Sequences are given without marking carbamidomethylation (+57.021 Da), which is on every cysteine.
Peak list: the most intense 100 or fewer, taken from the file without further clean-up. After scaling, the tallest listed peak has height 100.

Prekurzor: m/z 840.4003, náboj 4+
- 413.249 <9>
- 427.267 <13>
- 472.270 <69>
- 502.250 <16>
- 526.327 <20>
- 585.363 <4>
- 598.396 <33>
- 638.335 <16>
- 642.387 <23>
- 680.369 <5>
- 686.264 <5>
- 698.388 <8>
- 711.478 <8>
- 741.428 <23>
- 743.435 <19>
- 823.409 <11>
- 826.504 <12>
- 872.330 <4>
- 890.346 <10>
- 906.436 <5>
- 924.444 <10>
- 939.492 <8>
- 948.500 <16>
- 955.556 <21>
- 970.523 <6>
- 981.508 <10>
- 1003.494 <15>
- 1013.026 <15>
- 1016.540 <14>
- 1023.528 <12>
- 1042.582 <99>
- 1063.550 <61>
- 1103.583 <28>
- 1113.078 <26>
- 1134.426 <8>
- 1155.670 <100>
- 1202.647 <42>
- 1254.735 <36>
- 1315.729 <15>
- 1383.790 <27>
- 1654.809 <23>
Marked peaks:
472.270 → y4
585.363 → y5
642.387 → y6
743.435 → y7
1016.540 → y9
1103.583 → y10
1202.647 → y11
1315.729 → y12
948.500 → y17²⁺
1013.026 → y18²⁺
1063.550 → y19²⁺
1113.078 → y20²⁺
890.346 → b9
1134.426 → b11
939.492 → y17-H2O²⁺
686.264 → b7-H2O
872.330 → b9-H2O
Proposed peptide: AESETGEEGPM[+15.9949]VTESDIQHIVSSWTGIPVEK
Probability: 0.90
Alternatives: none found
Calculated mass: 3357.5558 Da
Precursor error: +4.8 ppm
Bond coverage: 13 of 30
From protein: Chaperone protein ClpC1, chloroplastic (CLPC1, Q9FI56)
Taxon: Arabidopsis thaliana

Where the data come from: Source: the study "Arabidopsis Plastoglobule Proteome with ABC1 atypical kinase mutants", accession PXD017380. Sampled organism(s): Arabidopsis thaliana. Recorded for this sample: strain: Col-0; time: 2.5 weeks growth; medium: soil, 16 hour photoperiod. Enzyme used for proteolysis: trypsin. Run on Q Exactive.